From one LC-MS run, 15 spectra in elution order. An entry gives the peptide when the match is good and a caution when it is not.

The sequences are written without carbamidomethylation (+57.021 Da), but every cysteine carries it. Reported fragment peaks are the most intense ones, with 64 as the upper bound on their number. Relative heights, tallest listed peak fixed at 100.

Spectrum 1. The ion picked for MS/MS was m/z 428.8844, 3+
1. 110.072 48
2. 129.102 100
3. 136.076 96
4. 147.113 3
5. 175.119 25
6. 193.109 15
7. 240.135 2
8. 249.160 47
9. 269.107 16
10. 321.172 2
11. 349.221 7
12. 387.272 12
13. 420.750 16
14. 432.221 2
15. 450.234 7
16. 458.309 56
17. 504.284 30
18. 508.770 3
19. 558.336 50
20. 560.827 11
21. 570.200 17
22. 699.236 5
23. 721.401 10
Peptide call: HMADDEKAVIR
Probability correct: 0.99
Precursor error: +1.7 ppm
Bond coverage: 6 of 10
Observed mass: 1283.631 Da
Residues whose order the peaks leave open: H1-M2, A3-D5, V9-I10
Fragment ions:
1. 110.072 48 <Imm-H>
2. 129.102 100 <?>
3. 136.076 96 <?>
4. 147.113 3 <?>
5. 175.119 25 <y1>
6. 193.109 15 <?>
7. 240.135 2 <?>
8. 249.160 47 <?>
9. 269.107 16 <b2>
10. 321.172 2 <?>
11. 349.221 7 <y6-H2O²⁺>
12. 387.272 12 <y3>
13. 420.750 16 <?>
14. 432.221 2 <?>
15. 450.234 7 <?>
16. 458.309 56 <y4>
17. 504.284 30 <?>
18. 508.770 3 <y9²⁺>
19. 558.336 50 <?>
20. 560.827 11 <?>
21. 570.200 17 <b5>
22. 699.236 5 <b6>
23. 721.401 10 <?>

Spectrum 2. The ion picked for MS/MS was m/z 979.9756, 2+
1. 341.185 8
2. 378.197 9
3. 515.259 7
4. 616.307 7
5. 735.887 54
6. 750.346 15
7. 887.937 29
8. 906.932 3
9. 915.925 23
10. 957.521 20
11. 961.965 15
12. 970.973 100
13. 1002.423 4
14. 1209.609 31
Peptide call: SPGVFFDHDRGKTHSSGK
Probability correct: 0.90
Precursor error: -1.4 ppm
Bond coverage: 8 of 17
Observed mass: 1957.937 Da
Residues whose order the peaks leave open: S1-P2, G3-V4, F5-D7, H8-D9, R10-K12, S15-G17
Fragment ions:
1. 341.185 8 <b4>
2. 378.197 9 <y4>
3. 515.259 7 <y5>
4. 616.307 7 <y6>
5. 735.887 54 <?>
6. 750.346 15 <b7>
7. 887.937 29 <y16²⁺>
8. 906.932 3 <b17²⁺>
9. 915.925 23 <?>
10. 957.521 20 <y9>
11. 961.965 15 <?>
12. 970.973 100 <precursor-H2O²⁺>
13. 1002.423 4 <b9>
14. 1209.609 31 <y11>

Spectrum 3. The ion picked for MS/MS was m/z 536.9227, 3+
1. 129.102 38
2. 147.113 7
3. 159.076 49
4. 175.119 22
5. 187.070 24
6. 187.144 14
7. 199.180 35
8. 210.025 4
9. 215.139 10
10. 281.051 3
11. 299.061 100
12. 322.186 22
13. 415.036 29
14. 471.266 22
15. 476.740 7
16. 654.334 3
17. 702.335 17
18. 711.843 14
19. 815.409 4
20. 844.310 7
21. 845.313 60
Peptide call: DADGLGQHLACPGAAR
Probability correct: 0.90
Precursor error: -0.7 ppm
Bond coverage: 7 of 15
Observed mass: 1607.746 Da
Residues whose order the peaks leave open: D1-A2, G4-Q7, A10-C11, P12-A15
Fragment ions:
1. 129.102 38 <?>
2. 147.113 7 <?>
3. 159.076 49 <a2>
4. 175.119 22 <y1>
5. 187.070 24 <b2>
6. 187.144 14 <?>
7. 199.180 35 <?>
8. 210.025 4 <?>
9. 215.139 10 <?>
10. 281.051 3 <?>
11. 299.061 100 <?>
12. 322.186 22 <internal-HLA>
13. 415.036 29 <?>
14. 471.266 22 <y5>
15. 476.740 7 <y9²⁺>
16. 654.334 3 <y13²⁺>
17. 702.335 17 <y7>
18. 711.843 14 <y14²⁺>
19. 815.409 4 <y8>
20. 844.310 7 <?>
21. 845.313 60 <?>

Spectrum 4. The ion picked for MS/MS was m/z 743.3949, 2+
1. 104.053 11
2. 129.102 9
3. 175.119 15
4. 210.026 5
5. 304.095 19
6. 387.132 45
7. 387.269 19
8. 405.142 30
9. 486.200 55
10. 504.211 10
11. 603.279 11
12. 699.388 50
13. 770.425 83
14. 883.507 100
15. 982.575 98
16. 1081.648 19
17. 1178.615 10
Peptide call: DGMTVVIAGRPNAGK
Probability correct: 0.90
Precursor error: -1.1 ppm
Bond coverage: 6 of 14
Observed mass: 1484.775 Da
Residues whose order the peaks leave open: D1-M3, G9-K15
Fragment ions:
1. 104.053 11 <Imm-M>
2. 129.102 9 <y1-H2O>
3. 175.119 15 <?>
4. 210.026 5 <?>
5. 304.095 19 <b3>
6. 387.132 45 <b4-H2O>
7. 387.269 19 <?>
8. 405.142 30 <b4>
9. 486.200 55 <b5-H2O>
10. 504.211 10 <b5>
11. 603.279 11 <b6>
12. 699.388 50 <y7>
13. 770.425 83 <y8>
14. 883.507 100 <y9>
15. 982.575 98 <y10>
16. 1081.648 19 <y11>
17. 1178.615 10 <?>

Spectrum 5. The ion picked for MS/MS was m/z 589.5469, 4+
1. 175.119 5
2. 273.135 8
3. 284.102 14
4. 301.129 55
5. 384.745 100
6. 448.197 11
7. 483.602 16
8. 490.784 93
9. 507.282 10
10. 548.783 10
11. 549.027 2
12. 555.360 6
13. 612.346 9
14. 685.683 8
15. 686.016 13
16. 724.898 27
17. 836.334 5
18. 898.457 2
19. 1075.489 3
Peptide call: YHFLCDAPQKDPDGRPAVIR
Probability correct: 0.90
Precursor error: -0.2 ppm
Bond coverage: 10 of 19
Observed mass: 2354.158 Da
Residues whose order the peaks leave open: L4-D6, P8-Q9, K10-D11, P12-D13, G14-R15, P16-I19
Fragment ions:
1. 175.119 5 <y1>
2. 273.135 8 <a2>
3. 284.102 14 <?>
4. 301.129 55 <b2>
5. 384.745 100 <y7²⁺>
6. 448.197 11 <b3>
7. 483.602 16 <y13³⁺>
8. 490.784 93 <y9²⁺>
9. 507.282 10 <y14³⁺>
10. 548.783 10 <y19⁴⁺>
11. 549.027 2 <?>
12. 555.360 6 <y5>
13. 612.346 9 <y11²⁺>
14. 685.683 8 <y18³⁺>
15. 686.016 13 <y18³⁺ 13C>
16. 724.898 27 <y13²⁺>
17. 836.334 5 <b6>
18. 898.457 2 <?>
19. 1075.489 3 <?>

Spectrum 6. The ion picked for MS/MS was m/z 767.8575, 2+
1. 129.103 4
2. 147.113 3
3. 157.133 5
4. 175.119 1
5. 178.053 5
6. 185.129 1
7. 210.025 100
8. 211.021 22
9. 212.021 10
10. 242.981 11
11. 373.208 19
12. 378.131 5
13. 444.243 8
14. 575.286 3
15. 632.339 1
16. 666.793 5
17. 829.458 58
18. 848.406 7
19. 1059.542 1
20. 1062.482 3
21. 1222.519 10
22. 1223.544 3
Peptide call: LAQCDVCIMAPEK
Probability correct: 0.99
Precursor error: +1.0 ppm
Bond coverage: 8 of 12
Observed mass: 1533.700 Da
Residues whose order the peaks leave open: L1-A2, D5-V6, C7-I8, P11-E12
Fragment ions:
1. 129.103 4 <y1-H2O>
2. 147.113 3 <y1>
3. 157.133 5 <a2>
4. 175.119 1 <?>
5. 178.053 5 <?>
6. 185.129 1 <b2>
7. 210.025 100 <?>
8. 211.021 22 <?>
9. 212.021 10 <?>
10. 242.981 11 <?>
11. 373.208 19 <y3>
12. 378.131 5 <?>
13. 444.243 8 <y4>
14. 575.286 3 <y5>
15. 632.339 1 <?>
16. 666.793 5 <y11-H2O²⁺>
17. 829.458 58 <?>
18. 848.406 7 <y7>
19. 1059.542 1 <?>
20. 1062.482 3 <y9>
21. 1222.519 10 <y10>
22. 1223.544 3 <?>

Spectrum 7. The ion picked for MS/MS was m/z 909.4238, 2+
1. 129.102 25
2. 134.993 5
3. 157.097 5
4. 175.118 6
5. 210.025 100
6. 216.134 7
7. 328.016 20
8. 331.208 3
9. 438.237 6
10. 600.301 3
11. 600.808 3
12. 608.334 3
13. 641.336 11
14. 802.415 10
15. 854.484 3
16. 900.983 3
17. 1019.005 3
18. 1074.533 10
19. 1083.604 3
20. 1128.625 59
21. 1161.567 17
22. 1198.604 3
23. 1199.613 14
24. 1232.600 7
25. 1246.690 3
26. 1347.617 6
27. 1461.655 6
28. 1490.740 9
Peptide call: GVEANDASGNYVFYGVR
Probability correct: 0.99
Precursor error: -2.7 ppm
Bond coverage: 9 of 16
Observed mass: 1816.833 Da
Residues whose order the peaks leave open: G1-V2, E3-A4, G9-V12, F13-Y14, G15-V16
Fragment ions:
1. 129.102 25 <a2>
2. 134.993 5 <?>
3. 157.097 5 <b2>
4. 175.118 6 <y1>
5. 210.025 100 <?>
6. 216.134 7 <?>
7. 328.016 20 <?>
8. 331.208 3 <y3>
9. 438.237 6 <?>
10. 600.301 3 <?>
11. 600.808 3 <?>
12. 608.334 3 <?>
13. 641.336 11 <y5>
14. 802.415 10 <?>
15. 854.484 3 <?>
16. 900.983 3 <?>
17. 1019.005 3 <?>
18. 1074.533 10 <y9>
19. 1083.604 3 <?>
20. 1128.625 59 <?>
21. 1161.567 17 <y10>
22. 1198.604 3 <?>
23. 1199.613 14 <?>
24. 1232.600 7 <y11>
25. 1246.690 3 <?>
26. 1347.617 6 <y12>
27. 1461.655 6 <y13>
28. 1490.740 9 <?>

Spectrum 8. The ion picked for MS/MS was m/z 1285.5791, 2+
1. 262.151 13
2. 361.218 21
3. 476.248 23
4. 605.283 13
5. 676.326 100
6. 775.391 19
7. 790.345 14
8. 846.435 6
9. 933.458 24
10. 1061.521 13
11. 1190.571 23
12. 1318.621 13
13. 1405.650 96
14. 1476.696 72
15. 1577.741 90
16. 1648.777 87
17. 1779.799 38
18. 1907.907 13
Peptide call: ISDM[Oxidation]SQQM[Oxidation]AAASQQQSAVAEDVSR
Probability correct: 0.90
Precursor error: +2.0 ppm
Bond coverage: 9 of 23
Observed mass: 2569.144 Da
Residues whose order the peaks leave open: I1-Q14, S23-R24
Fragment ions:
1. 262.151 13 <y2>
2. 361.218 21 <y3>
3. 476.248 23 <y4>
4. 605.283 13 <y5>
5. 676.326 100 <y6>
6. 775.391 19 <y7>
7. 790.345 14 <?>
8. 846.435 6 <y8>
9. 933.458 24 <y9>
10. 1061.521 13 <y10>
11. 1190.571 23 <?>
12. 1318.621 13 <?>
13. 1405.650 96 <?>
14. 1476.696 72 <?>
15. 1577.741 90 <?>
16. 1648.777 87 <?>
17. 1779.799 38 <?>
18. 1907.907 13 <?>

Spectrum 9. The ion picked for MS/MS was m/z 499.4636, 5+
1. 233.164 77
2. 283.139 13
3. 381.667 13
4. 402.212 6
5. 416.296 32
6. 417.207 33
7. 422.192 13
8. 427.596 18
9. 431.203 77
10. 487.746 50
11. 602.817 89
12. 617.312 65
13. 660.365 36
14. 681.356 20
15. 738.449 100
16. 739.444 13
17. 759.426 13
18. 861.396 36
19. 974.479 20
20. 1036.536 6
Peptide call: FHHPENVLITTPANYVEDLRK
Probability correct: 0.90
Precursor error: +0.2 ppm
Bond coverage: 9 of 20
Observed mass: 2492.282 Da
Residues whose order the peaks leave open: F1-H3, P4-N6, I9-T11, P12-A13, N14-Y15, E17-D18, L19-K21
Fragment ions:
1. 233.164 77 <?>
2. 283.139 13 <internal-PAN>
3. 381.667 13 <b6²⁺>
4. 402.212 6 <y10³⁺>
5. 416.296 32 <y3>
6. 417.207 33 <?>
7. 422.192 13 <b3>
8. 427.596 18 <?>
9. 431.203 77 <b7²⁺>
10. 487.746 50 <b8²⁺>
11. 602.817 89 <y10²⁺>
12. 617.312 65 <?>
13. 660.365 36 <y5>
14. 681.356 20 <?>
15. 738.449 100 <?>
16. 739.444 13 <?>
17. 759.426 13 <y6>
18. 861.396 36 <b7>
19. 974.479 20 <b8>
20. 1036.536 6 <y8>

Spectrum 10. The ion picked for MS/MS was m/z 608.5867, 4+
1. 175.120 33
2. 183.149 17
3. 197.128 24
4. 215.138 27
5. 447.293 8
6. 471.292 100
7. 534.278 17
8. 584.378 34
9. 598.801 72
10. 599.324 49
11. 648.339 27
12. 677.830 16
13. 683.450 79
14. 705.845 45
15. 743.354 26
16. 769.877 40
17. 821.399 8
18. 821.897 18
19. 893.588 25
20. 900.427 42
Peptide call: APKDEHYLLEVDQPLVLPVGAK
Probability correct: 0.65
Also possible: APKDEHYLLEVDQPLVIPVGAK 0.25
I/L variants: identical fragment masses.
Observed mass: 2430.318 Da
Fragment ions, taking the likeliest candidate:
1. 175.120 33 <?>
2. 183.149 17 <?>
3. 197.128 24 <internal-PV>
4. 215.138 27 <?>
5. 447.293 8 <y9²⁺>
6. 471.292 100 <y5>
7. 534.278 17 <b9²⁺>
8. 584.378 34 <y6>
9. 598.801 72 <b10²⁺>
10. 599.324 49 <?>
11. 648.339 27 <b11²⁺>
12. 677.830 16 <?>
13. 683.450 79 <y7>
14. 705.845 45 <b12²⁺>
15. 743.354 26 <?>
16. 769.877 40 <b13²⁺>
17. 821.399 8 <?>
18. 821.897 18 <?>
19. 893.588 25 <y9>
20. 900.427 42 <?>

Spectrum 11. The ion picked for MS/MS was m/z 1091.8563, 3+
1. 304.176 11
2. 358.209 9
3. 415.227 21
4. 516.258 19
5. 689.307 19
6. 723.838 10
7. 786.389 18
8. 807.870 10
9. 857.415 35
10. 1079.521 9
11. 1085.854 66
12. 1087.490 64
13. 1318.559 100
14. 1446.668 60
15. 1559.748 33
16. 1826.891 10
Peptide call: FRPDAAQWDWQVNVIKSDELNANCGPGGK at M+1
Probability correct: 0.65
Also possible: FRPDAAQWDWEVNVIKSDELNANCGPGGK 0.20
The fragments do not clearly separate these candidates.
Observed mass: 3272.547 Da (M+1 peak)
Fragment ions, taking the likeliest candidate:
1. 304.176 11 <b2>
2. 358.209 9 <y4>
3. 415.227 21 <y5>
4. 516.258 19 <b4>
5. 689.307 19 <y7>
6. 723.838 10 <y14²⁺>
7. 786.389 18 <b7>
8. 807.870 10 <b13²⁺>
9. 857.415 35 <b14²⁺>
10. 1079.521 9 <?>
11. 1085.854 66 <precursor-NH3³⁺>
12. 1087.490 64 <b9>
13. 1318.559 100 <y13>
14. 1446.668 60 <y14>
15. 1559.748 33 <y15>
16. 1826.891 10 <b15>

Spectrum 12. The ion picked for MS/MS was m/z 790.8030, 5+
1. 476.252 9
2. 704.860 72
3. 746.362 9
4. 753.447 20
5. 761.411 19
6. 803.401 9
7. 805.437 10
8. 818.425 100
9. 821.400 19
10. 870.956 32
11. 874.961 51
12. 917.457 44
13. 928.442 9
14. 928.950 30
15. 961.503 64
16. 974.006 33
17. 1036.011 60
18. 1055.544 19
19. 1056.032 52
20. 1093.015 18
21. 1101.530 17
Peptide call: TDKPIVVVGSMRPGTAMSADGMLNLYNAVAVASDKQSR
Probability correct: 0.60
Observed mass: 3948.979 Da
Fragment ions:
1. 476.252 9 <?>
2. 704.860 72 <y13²⁺>
3. 746.362 9 <?>
4. 753.447 20 <b7>
5. 761.411 19 <y14²⁺>
6. 803.401 9 <?>
7. 805.437 10 <b16²⁺>
8. 818.425 100 <y15²⁺>
9. 821.400 19 <?>
10. 870.956 32 <b17²⁺>
11. 874.961 51 <y16²⁺>
12. 917.457 44 <?>
13. 928.442 9 <?>
14. 928.950 30 <?>
15. 961.503 64 <y9>
16. 974.006 33 <?>
17. 1036.011 60 <b21²⁺>
18. 1055.544 19 <?>
19. 1056.032 52 <?>
20. 1093.015 18 <b22-NH3²⁺>
21. 1101.530 17 <b22²⁺>

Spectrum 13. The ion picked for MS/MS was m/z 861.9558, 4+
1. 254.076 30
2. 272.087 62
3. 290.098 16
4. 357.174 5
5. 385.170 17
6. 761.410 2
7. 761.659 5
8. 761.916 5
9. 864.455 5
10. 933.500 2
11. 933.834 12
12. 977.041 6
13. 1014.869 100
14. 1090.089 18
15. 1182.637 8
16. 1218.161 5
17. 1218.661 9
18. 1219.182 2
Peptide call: DSSIPFSYLAGKPEPVGYSHDIQLAVVDALKK
Probability correct: 0.60
Observed mass: 3443.794 Da
Fragment ions:
1. 254.076 30 <?>
2. 272.087 62 <b3-H2O>
3. 290.098 16 <b3>
4. 357.174 5 <internal-DIQ>
5. 385.170 17 <b4-H2O>
6. 761.410 2 <?>
7. 761.659 5 <?>
8. 761.916 5 <?>
9. 864.455 5 <?>
10. 933.500 2 <y26³⁺>
11. 933.834 12 <?>
12. 977.041 6 <y18²⁺>
13. 1014.869 100 <y28³⁺>
14. 1090.089 18 <y20²⁺>
15. 1182.637 8 <y22²⁺>
16. 1218.161 5 <y23²⁺>
17. 1218.661 9 <y23²⁺ 13C>
18. 1219.182 2 <?>

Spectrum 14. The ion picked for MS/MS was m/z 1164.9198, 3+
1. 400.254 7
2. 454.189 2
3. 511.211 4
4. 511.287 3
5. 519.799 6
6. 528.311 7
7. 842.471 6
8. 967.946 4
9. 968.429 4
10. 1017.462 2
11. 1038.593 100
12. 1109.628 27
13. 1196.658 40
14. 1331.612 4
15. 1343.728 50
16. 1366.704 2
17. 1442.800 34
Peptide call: QGGDLGSFGPGQMVKEFDTVVFSAPVNTVQGPVK
Probability correct: 0.90
Precursor error: -0.6 ppm
Bond coverage: 9 of 33
Observed mass: 3491.738 Da
Residues whose order the peaks leave open: Q1-V14, K15-V20, P25-V26, N27-V29, G31-K34
Fragment ions:
1. 400.254 7 <y4>
2. 454.189 2 <b5-NH3>
3. 511.211 4 <b6-NH3>
4. 511.287 3 <y5-NH3>
5. 519.799 6 <y10²⁺>
6. 528.311 7 <y5>
7. 842.471 6 <y8>
8. 967.946 4 <?>
9. 968.429 4 <?>
10. 1017.462 2 <b20-NH3²⁺>
11. 1038.593 100 <y10>
12. 1109.628 27 <y11>
13. 1196.658 40 <y12>
14. 1331.612 4 <b14>
15. 1343.728 50 <y13>
16. 1366.704 2 <?>
17. 1442.800 34 <y14>

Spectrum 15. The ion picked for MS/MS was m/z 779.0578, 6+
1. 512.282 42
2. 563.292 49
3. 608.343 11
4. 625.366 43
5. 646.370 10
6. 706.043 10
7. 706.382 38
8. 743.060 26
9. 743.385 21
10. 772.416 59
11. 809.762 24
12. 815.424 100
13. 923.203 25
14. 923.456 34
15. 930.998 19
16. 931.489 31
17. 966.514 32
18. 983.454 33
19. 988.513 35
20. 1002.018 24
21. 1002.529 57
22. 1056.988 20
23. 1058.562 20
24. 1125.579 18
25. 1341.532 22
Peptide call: LGVNQLPVCPDYHELDDFIEAQLAAHEEVLKHNDILATWR
Probability correct: 0.90
Precursor error: -0.8 ppm
Bond coverage: 13 of 39
Observed mass: 4668.303 Da
Residues whose order the peaks leave open: L1-Q5, P7-D17, A21-Q22, H26-K31, N33-I35, L36-R40
Fragment ions:
1. 512.282 42 <b5>
2. 563.292 49 <y9²⁺>
3. 608.343 11 <b6-NH3>
4. 625.366 43 <b6>
5. 646.370 10 <y5>
6. 706.043 10 <y18³⁺>
7. 706.382 38 <?>
8. 743.060 26 <?>
9. 743.385 21 <?>
10. 772.416 59 <y20³⁺>
11. 809.762 24 <?>
12. 815.424 100 <y21³⁺>
13. 923.203 25 <?>
14. 923.456 34 <?>
15. 930.998 19 <y15²⁺>
16. 931.489 31 <?>
17. 966.514 32 <y16²⁺>
18. 983.454 33 <b17²⁺>
19. 988.513 35 <y8>
20. 1002.018 24 <y17²⁺>
21. 1002.529 57 <?>
22. 1056.988 20 <b18²⁺>
23. 1058.562 20 <y18²⁺>
24. 1125.579 18 <y9>
25. 1341.532 22 <?>

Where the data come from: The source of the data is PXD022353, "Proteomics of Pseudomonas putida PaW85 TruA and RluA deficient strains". Organism: Pseudomonas putida KT2440. Conditions of this sample: strain: PaW85 (KT2440 isogenic); material: whole cells; genotype: rluA deletion; medium: M9 glucose + casamino acids; time: mid-log phase. Enzyme: trypsin. For these measurements the instrument was LTQ Orbitrap XL.